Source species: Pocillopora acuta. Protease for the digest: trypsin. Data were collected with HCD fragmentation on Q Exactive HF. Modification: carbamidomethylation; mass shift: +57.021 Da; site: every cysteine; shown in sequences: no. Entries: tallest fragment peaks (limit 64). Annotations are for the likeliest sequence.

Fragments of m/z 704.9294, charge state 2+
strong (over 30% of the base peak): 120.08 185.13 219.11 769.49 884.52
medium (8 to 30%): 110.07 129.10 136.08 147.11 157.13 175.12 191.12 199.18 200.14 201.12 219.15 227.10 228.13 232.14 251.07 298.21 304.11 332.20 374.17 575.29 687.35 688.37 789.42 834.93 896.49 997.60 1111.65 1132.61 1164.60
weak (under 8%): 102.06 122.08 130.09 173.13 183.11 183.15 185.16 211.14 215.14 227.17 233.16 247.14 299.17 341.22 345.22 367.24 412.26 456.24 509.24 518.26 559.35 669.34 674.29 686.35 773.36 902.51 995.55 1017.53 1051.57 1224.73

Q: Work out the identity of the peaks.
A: y1 175.12, y2 232.14, y3 345.22, y5 559.35, y7 769.49, y8 884.52, y9 997.60, y10 1111.65, y11 1224.73, b2 185.13, b3 298.21, b4 412.26, a2 157.13, internal LLN 341.22, internal LNLD 456.24

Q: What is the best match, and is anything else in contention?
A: ALLNLDPLTLIGR (near certain, 99%)